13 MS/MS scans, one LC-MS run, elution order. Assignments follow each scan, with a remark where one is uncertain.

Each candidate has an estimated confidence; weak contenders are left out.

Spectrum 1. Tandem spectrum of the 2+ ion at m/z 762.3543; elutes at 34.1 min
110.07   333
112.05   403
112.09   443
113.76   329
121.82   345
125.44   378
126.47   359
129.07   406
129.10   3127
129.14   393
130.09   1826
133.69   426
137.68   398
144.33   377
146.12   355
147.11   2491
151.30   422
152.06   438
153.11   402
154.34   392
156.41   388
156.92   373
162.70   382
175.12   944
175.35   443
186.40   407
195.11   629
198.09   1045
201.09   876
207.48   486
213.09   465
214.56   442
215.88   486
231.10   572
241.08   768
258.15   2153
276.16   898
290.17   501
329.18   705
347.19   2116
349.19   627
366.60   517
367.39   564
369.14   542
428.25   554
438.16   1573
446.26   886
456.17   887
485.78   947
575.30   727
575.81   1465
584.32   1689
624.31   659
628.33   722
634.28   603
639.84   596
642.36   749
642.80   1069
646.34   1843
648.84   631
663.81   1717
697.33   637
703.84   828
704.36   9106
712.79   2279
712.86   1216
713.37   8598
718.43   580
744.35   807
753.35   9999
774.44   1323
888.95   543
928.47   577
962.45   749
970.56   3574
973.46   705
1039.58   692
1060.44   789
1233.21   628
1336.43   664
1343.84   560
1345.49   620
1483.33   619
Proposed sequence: EEQS(+79.97)PVKAEVAEK (99%)
Mods: phosphorylation on S4 | Bond coverage: 8 of 12 | From protein: Microtubule-associated protein 1B (Map1b, P14873) | Location: 611-623
Labelled peaks:
- 129.10: y1-H2O
- 130.09: y1-NH3
- 147.11: y1
- 201.09: int(AE)
- 231.10: a2
- 241.08: b2-H2O
- 258.15: y2-H2O
- 276.16: y2
- 329.18: y3-H2O
- 347.19: y3
- 369.14: b3-H2O
- 428.25: y4-H2O
- 446.26: y4
- 456.17: b4-H3PO4
- 485.78: y9 2+
- 575.30: y5
- 584.32: y11-H3PO4 2+
- 624.31: y11-H2O 2+
- 628.33: y6-H2O
- 646.34: y6
- 648.84: y12-H3PO4 2+
- 713.37: prec-H3PO4 2+
- 753.35: prec-H2O 2+
- 774.44: y7
- 970.56: y9
- 1039.58: y10-H3PO4
- 1060.44: b9-H2O

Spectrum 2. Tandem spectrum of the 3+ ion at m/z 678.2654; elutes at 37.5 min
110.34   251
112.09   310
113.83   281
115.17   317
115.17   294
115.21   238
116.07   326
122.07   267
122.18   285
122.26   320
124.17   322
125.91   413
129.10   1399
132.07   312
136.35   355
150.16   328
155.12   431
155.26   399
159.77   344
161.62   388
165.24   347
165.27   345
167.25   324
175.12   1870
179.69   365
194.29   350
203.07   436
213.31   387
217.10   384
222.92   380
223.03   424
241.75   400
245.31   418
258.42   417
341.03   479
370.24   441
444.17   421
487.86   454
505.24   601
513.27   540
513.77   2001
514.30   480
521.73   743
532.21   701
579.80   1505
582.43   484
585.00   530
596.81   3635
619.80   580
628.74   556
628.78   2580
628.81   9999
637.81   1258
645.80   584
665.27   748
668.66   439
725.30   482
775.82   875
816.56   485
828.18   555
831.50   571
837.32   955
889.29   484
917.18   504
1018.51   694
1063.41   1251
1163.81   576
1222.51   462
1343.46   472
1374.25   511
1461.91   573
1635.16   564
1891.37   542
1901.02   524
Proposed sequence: SDS(+79.97)ITEKEPEGDC(+57.02)SQDR (85%)
Mods: phosphorylation on S3 and carbamidomethylation on C13 | Bond coverage: 8 of 16 | From protein: Nucleolar GTP-binding protein 2 (Gnl2, Q99LH1) | Location: 502-518
Labelled peaks:
- 112.09: imm(R-NH3)
- 175.12: y1
- 203.07: b2
- 505.24: y4
- 532.21: y9 2+
- 665.27: y5
- 725.30: y12 2+
- 775.82: y13 2+
- 837.32: y7
- 1063.41: y9

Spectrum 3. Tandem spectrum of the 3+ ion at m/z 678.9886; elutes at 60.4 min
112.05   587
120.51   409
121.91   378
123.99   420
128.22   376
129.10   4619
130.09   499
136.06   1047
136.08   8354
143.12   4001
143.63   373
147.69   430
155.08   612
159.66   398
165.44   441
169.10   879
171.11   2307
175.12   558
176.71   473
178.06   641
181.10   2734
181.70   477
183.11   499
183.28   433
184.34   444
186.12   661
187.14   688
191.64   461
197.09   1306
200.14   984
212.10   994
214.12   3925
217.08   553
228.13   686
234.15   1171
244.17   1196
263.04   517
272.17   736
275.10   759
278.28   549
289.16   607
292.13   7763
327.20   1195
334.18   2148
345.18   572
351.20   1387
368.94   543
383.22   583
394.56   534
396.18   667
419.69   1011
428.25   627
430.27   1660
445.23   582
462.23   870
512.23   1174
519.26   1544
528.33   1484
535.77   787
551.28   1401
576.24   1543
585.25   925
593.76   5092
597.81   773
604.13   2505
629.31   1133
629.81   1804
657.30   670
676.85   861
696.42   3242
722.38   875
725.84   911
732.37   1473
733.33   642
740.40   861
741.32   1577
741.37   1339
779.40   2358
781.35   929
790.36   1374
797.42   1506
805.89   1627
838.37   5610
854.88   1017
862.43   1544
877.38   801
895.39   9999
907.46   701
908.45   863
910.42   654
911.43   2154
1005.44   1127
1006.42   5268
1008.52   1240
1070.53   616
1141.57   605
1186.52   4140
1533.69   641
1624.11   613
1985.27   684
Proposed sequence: VNLEESTGVENS(+79.97)PAGARPK (98%)
Mods: phosphorylation on S12 | Bond coverage: 7 of 18 | From protein: Sec1 family domain-containing protein 1 (Scfd1, Q8BRF7) | Location: 289-307
Labelled peaks:
- 129.10: y1-H2O
- 130.09: y1-NH3
- 186.12: a2
- 197.09: b2-NH3
- 214.12: b2
- 244.17: y2
- 327.20: b3
- 383.22: y8-H3PO4 2+
- 528.33: y5
- 676.85: y14-H3PO4 2+
- 696.42: y7
- 725.84: y14 2+
- 741.37: y15-H3PO4 2+
- 781.35: y15-H2O 2+
- 790.36: y15 2+
- 805.89: y16-H3PO4 2+
- 854.88: y16 2+
- 862.43: y17-H3PO4 2+
- 911.43: y17 2+
- 1008.52: y10-H3PO4

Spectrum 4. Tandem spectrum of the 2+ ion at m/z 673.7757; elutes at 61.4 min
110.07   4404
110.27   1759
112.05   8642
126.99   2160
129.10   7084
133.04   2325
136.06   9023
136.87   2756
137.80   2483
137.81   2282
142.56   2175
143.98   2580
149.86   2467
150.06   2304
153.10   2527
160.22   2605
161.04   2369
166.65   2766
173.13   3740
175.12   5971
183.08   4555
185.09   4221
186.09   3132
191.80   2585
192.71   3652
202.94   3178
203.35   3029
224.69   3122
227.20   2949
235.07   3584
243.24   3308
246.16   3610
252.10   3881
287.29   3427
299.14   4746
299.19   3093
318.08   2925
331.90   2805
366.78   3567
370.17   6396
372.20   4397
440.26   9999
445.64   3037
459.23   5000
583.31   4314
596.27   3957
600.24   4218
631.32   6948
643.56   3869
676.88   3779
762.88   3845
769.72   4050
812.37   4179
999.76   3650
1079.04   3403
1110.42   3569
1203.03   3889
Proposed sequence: (+42.01)-AANATM(+15.99)ATSGS(+79.97)AR (95%)
Mods: acetylation on the N-terminus, oxidation on M6 and phosphorylation on S11 | Bond coverage: 5 of 12 | From protein: Eukaryotic initiation factor 4A-III (Eif4a3, Q91VC3) | Location: 2-14
Labelled peaks:
- 175.12: y1
- 185.09: b2
- 246.16: y2
- 299.14: b3
- 370.17: b4
- 372.20: y4-H3PO4
- 459.23: y5-H3PO4
- 600.24: b6-H2O
- 631.32: y7-H3PO4

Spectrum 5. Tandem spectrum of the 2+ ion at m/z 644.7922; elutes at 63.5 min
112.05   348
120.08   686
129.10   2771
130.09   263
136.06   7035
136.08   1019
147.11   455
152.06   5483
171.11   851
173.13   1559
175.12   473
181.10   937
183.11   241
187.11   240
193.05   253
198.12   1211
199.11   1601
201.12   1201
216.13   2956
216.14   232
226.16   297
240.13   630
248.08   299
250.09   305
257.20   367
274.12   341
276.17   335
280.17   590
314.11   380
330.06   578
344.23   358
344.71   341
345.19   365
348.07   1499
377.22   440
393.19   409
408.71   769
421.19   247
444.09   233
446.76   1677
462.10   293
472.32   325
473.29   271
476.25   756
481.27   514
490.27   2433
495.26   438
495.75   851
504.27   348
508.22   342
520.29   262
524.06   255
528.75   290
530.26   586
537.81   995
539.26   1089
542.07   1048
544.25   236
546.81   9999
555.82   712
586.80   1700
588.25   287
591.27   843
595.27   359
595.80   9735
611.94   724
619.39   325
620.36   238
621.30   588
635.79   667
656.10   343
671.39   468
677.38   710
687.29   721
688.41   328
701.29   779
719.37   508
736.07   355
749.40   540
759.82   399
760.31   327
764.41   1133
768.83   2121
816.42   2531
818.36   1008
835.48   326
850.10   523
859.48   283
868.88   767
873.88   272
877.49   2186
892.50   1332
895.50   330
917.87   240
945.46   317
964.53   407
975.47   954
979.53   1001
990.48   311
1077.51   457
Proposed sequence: LSGFS(+79.97)FKKS(+79.97)K (99%)
Mods: phosphorylation on S5 and phosphorylation on S9 | Bond coverage: 4 of 9 | From protein: Myristoylated alanine-rich C-kinase substrate (Marcks, P26645) | Location: 159-168
Labelled peaks:
- 120.08: imm(F)
- 129.10: y1-H2O
- 130.09: y1-NH3
- 147.11: y1
- 173.13: a2
- 183.11: b2-H2O
- 201.12: b2
- 216.13: y2-H3PO4
- 240.13: b3-H2O
- 314.11: y2
- 344.23: y3-H3PO4
- 472.32: y4-H3PO4
- 495.75: y8-H3PO4 2+
- 539.26: y9-H3PO4 2+
- 588.25: y9 2+
- 595.80: prec-H3PO4 2+
- 619.39: y5-H3PO4
- 621.30: b6-H3PO4
- 635.79: prec-H2O 2+
- 749.40: b7-H3PO4
- 877.49: b8-H3PO4
- 975.47: b8
- 990.48: y8-H3PO4
- 1077.51: y9-H3PO4

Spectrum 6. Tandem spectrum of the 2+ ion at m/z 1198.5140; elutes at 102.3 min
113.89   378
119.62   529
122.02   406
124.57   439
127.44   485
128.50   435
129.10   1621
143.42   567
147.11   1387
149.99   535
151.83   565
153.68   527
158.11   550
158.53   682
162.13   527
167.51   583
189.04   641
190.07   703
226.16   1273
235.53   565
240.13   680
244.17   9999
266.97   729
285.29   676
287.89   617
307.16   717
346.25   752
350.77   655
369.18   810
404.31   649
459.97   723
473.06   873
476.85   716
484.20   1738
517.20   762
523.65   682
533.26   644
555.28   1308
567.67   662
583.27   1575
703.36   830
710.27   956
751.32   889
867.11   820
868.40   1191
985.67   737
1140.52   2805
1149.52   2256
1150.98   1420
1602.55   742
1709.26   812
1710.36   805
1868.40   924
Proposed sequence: (-17.03)-QKEDVEGVGTS(+79.97)DGEGAAGLSSDPK (60%); alternatively (-17.03)-QKEDVEGVGT(+79.97)SDGEGAAGLSSDPK (30%)
From protein: Anaphase-promoting complex subunit CDC26 (Cdc26, Q99JP4) | Location: 32-55
Labelled peaks (first sequence):
- 129.10: y1-H2O
- 147.11: y1
- 226.16: y2-H2O
- 240.13: b2
- 244.17: y2
- 369.18: b3
- 484.20: b4
- 533.26: y5
- 555.28: a5
- 583.27: b5
- 703.36: y7
- 751.32: b7-H2O
- 868.40: b8
- 1149.52: prec-H3PO4 2+

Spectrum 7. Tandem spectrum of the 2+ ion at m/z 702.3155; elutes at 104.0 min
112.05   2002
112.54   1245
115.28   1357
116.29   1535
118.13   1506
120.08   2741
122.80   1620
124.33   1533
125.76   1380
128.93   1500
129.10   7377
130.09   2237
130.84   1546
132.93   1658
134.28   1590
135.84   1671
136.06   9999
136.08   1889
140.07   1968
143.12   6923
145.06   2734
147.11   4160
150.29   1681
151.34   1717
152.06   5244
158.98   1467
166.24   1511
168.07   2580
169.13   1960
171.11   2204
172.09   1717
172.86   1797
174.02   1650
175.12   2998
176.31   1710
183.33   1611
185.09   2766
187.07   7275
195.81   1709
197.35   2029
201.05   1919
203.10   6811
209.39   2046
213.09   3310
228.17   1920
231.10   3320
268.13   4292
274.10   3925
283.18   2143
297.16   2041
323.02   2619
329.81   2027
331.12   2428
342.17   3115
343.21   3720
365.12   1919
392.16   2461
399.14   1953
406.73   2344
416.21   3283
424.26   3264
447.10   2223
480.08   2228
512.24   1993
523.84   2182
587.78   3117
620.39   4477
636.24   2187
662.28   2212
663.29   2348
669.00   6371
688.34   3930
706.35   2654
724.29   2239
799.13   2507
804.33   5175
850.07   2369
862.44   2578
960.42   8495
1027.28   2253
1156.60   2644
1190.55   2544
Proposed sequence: SGEGLGVFQQS(+79.97)SK (60%); alternatively SGEGLGVFQQSS(+79.97)K (35%)
From protein: Solute carrier family 15 member 4 (Slc15a4, Q91W98) | Location: 281-293
Labelled peaks (first sequence):
- 120.08: imm(F)
- 129.10: y1-H2O
- 130.09: y1-NH3
- 145.06: b2
- 147.11: y1
- 274.10: b3
- 331.12: b4
- 706.35: y6-H3PO4
- 804.33: y6
- 862.44: y8-H3PO4
- 960.42: y8

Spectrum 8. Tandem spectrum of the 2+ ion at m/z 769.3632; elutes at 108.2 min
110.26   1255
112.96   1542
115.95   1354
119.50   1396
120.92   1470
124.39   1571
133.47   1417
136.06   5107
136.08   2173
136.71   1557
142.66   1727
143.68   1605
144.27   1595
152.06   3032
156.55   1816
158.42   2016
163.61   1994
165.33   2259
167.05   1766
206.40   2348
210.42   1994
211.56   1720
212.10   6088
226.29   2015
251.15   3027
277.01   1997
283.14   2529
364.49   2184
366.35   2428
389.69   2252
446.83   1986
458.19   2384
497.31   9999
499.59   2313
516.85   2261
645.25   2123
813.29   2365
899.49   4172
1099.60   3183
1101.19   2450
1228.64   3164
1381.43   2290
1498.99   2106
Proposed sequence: S(+79.97)AAESISESVPVGPK (90%)
Mods: phosphorylation on S1 | Bond coverage: 4 of 14 | From protein: Ubiquitin carboxyl-terminal hydrolase 5 (Usp5, P56399) | Location: 779-793
Labelled peaks:
- 212.10: b3-H3PO4
- 497.31: y5
- 899.49: y9
- 1099.60: y11
- 1228.64: y12

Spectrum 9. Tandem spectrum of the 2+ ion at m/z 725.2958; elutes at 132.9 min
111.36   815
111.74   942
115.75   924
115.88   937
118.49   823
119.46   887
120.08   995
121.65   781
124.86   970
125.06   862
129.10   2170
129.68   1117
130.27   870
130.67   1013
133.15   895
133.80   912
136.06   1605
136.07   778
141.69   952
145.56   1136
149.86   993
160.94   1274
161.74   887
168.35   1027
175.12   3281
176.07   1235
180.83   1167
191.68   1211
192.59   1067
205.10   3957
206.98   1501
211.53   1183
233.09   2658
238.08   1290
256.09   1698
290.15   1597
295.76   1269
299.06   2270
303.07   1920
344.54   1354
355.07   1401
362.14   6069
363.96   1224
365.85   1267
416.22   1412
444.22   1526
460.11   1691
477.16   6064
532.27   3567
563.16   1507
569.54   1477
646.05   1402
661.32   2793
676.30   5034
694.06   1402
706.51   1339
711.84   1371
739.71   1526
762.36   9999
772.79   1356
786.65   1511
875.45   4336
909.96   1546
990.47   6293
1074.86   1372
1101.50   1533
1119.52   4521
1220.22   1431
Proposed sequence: S(+79.97)YEDLTELEDR (99%)
Mods: phosphorylation on S1 | Bond coverage: 8 of 10 | From protein: Vacuolar fusion protein MON1 homolog A (Mon1a, Q6PDG8) | Location: 56-66
Labelled peaks:
- 175.12: y1
- 233.09: b2-H3PO4
- 290.15: y2
- 303.07: a2
- 362.14: b3-H3PO4
- 460.11: b3
- 477.16: b4-H3PO4
- 532.27: y4
- 661.32: y5
- 676.30: prec-H3PO4 2+
- 762.36: y6
- 875.45: y7
- 990.47: y8
- 1101.50: y9-H2O
- 1119.52: y9

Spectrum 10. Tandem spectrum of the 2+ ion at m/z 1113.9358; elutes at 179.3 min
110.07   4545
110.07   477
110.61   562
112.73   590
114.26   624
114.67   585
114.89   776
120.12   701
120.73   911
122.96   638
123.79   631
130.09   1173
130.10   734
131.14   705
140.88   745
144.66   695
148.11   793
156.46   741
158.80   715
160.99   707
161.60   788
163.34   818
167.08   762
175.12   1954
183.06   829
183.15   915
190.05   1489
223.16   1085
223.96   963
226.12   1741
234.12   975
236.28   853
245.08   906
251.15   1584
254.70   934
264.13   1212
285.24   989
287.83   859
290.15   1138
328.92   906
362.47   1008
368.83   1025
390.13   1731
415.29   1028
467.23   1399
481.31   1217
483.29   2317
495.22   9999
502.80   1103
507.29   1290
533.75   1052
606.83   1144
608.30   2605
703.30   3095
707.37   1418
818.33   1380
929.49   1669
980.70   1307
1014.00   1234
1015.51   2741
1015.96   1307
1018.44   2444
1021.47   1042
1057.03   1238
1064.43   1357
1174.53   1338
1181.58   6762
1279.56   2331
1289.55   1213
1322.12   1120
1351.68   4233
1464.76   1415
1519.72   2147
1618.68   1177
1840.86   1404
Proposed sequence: T(+79.97)VSQQS(+79.97)FDGVSLDSGGPDDR (45%); alternatively TVS(+79.97)QQS(+79.97)FDGVSLDSGGPDDR (25%); alternatively T(+79.97)VS(+79.97)QQSFDGVSLDSGGPDDR (20%)
From protein: MKIAA4127 protein (Bltp3a, Q570Z6) | Location: 1174-1193
Labelled peaks (first sequence):
- 175.12: y1
- 290.15: y2
- 703.30: y7
- 818.33: y8
- 1018.44: y10
- 1174.53: y12
- 1289.55: y13

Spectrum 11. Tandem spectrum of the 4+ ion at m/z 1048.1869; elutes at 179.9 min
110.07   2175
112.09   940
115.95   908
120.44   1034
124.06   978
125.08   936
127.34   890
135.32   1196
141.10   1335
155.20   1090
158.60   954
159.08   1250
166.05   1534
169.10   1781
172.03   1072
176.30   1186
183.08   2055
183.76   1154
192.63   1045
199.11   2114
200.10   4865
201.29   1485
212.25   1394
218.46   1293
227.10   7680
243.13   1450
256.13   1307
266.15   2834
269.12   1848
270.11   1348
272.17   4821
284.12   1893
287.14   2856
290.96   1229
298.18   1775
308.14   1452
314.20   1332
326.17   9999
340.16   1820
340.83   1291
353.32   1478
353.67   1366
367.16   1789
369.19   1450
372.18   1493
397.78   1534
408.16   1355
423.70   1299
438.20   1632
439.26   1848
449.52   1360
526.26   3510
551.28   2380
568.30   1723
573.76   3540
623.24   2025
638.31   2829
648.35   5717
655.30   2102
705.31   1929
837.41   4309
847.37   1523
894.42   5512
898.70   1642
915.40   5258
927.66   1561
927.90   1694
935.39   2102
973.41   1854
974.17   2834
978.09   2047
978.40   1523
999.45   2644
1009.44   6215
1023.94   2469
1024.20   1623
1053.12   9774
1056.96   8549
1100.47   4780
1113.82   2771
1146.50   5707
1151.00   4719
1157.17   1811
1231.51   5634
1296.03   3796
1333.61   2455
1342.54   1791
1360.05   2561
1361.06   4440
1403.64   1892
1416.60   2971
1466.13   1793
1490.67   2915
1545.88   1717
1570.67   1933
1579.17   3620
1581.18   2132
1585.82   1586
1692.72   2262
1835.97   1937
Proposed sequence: AQSAS(+79.97)VES(+79.97)IPEVLEEC(+57.02)TSPADHSDSASVHDMDYVNPR (95%)
Mods: phosphorylation on S5, phosphorylation on S8 and carbamidomethylation on C16 | Bond coverage: 18 of 36 | From protein: Golgi-specific brefeldin A-resistance guanine nucleotide exchange factor 1 (Gbf1, Q6DFZ1) | Location: 345-381
Labelled peaks:
- 110.07: imm(H)
- 112.09: imm(R-NH3)
- 141.10: int(PA-CO)
- 159.08: int(SA)
- 169.10: int(PA)
- 183.08: b2-NH3
- 199.11: int(PE-CO)
- 200.10: b2
- 227.10: int(PE)
- 243.13: int(LE)
- 256.13: int(SPA)
- 269.12: b3-H2O
- 270.11: b3-NH3
- 272.17: y2
- 284.12: int(PAD)
- 287.14: b3
- 326.17: int(PEV)
- 340.16: b4-H2O
- 369.19: y3-NH3
- 372.18: int(LEE)
- 439.26: int(IPEV)
- 526.26: b6-H3PO4
- 568.30: int(PEVLE)
- 573.76: y9 2+
- 623.24: int(PADHSD)
- 648.35: y5
- 655.30: b7-H3PO4
- 894.42: y7
- 915.40: y16 2+
- 935.39: b9-H3PO4
- 1009.44: y8
- 1053.12: y28 3+
- 1056.96: y19 2+
- 1100.47: y20 2+
- 1146.50: y9
- 1151.00: y21 2+
- 1360.05: y24 2+
- 1403.64: y12
- 1416.60: y25 2+
- 1466.13: y26 2+
- 1490.67: y13
- 1570.67: y28-NH3 2+
- 1579.17: y28 2+
- 1692.72: y15

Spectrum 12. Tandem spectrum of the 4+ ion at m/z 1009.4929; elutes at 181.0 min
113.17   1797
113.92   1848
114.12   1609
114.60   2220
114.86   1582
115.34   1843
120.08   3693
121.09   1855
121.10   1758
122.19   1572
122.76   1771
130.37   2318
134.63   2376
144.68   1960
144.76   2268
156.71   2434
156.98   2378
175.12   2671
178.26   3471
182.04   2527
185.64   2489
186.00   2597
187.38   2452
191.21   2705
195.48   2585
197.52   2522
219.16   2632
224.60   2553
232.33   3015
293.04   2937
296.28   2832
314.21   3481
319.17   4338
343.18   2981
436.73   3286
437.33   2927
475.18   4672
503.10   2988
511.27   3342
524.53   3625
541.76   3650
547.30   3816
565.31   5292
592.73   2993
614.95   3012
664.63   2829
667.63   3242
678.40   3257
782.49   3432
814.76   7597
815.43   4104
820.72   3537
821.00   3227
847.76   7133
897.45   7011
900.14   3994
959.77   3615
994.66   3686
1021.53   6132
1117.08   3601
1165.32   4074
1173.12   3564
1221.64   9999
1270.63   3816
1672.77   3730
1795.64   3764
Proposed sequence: INHTVILDDPFDDPPDLLIPDRS(+79.97)PEPTKEQLDSGR (50%); alternatively INHTVILDDPFDDPPDLLIPDRSPEPT(+79.97)KEQLDSGR (10%)
Labelled peaks (first sequence):
- 120.08: imm(F)
- 175.12: y1
- 314.21: int(TVI)
- 319.17: y3
- 475.18: int(DDPF)
- 511.27: b9 2+
- 547.30: b5-H2O
- 565.31: b5
- 678.40: b6
- 897.45: y16-H3PO4 2+
- 1021.53: b9
- 1173.12: y21-H3PO4 2+
- 1221.64: y22-H3PO4 2+
- 1270.63: y22 2+

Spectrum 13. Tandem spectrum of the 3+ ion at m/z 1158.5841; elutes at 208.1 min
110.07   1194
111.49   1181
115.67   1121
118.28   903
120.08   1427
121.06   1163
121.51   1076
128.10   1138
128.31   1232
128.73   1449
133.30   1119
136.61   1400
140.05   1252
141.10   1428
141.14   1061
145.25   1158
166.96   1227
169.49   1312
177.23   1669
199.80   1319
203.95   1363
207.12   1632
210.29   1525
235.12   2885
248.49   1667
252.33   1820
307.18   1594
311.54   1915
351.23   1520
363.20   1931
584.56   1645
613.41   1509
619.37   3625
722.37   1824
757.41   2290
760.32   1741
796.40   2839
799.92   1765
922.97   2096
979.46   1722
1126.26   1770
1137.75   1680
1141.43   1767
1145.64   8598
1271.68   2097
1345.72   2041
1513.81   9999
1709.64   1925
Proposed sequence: HPPSYTLPLS(+79.97)PVLS(+79.97)PTLPAEAPTTQVPHLPR (50%)
Labelled peaks:
- 110.07: imm(H)
- 207.12: a2
- 235.12: b2
- 619.37: y5
- 757.41: y14 2+
- 796.40: b7
- 1145.64: y10
- 1271.68: b12-H3PO4
- 1345.72: y12
- 1513.81: y14

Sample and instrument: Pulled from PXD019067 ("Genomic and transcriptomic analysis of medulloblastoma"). The sample material stems from Mus musculus. Primary cerebellar neural progenitor cells, trypsin digestion, phosphopeptide analysis; nano-LC (EASY-nLC 1200, PepMap C18, 260 min gradient) on Orbitrap Fusion Lumos, data-dependent HCD MS/MS, label-free; PEAKS Studio 8.5. The protease here was trypsin.